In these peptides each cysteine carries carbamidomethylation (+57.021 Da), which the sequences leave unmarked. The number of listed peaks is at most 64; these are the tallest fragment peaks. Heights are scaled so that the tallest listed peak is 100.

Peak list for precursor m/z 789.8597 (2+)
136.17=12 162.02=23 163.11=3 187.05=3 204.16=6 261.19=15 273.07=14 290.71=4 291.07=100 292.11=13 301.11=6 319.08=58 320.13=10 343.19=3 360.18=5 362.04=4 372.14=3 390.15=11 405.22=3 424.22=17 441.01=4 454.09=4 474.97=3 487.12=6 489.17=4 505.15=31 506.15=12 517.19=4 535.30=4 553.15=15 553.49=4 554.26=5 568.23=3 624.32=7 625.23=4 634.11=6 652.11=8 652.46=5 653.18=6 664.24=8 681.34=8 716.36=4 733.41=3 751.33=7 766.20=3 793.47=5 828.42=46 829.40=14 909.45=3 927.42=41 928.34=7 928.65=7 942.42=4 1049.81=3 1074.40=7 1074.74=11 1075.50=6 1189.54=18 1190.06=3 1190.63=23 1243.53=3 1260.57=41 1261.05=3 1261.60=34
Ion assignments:
204.16,y2 +GK
261.19,y3 +G
424.22,y4 +Y
553.15,y5 +E
681.34,y6 +Q
828.42,y7 +F
927.42,y8 +V
1189.54,y10 +DF
1260.57,y11 +A
319.08,b2 +[Delta:H(2)C(2)]-EY
390.15,b3 +A
505.15,b4 +D
652.11,b5 +F
751.33,b6 +V
187.05,y2-17
535.30,y5-18
664.24,y6-17
909.45,y8-18
1243.53,y11-17
301.11,b2-18
372.14,b3-18
487.12,b4-18
733.41,b6-18
291.07,a2
624.32,a5
136.17,imm. Y
506.15,b4 iso1
829.40,y7 iso1
928.34,y8 iso1
Interpretation: [Delta:H(2)C(2)]-EYADFVFQEYGGK
Reliability: 0.75

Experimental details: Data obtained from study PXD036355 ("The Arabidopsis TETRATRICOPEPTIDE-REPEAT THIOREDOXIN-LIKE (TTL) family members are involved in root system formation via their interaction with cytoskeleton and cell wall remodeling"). The origin of the sample is Arabidopsis thaliana. Sample details: material: seedlings (2-week-old); extract: anti-GFP immunoprecipitate. Protease used: trypsin. The instrument used was Orbitrap Fusion. The fragment scans are low resolution (about ±0.5 m/z).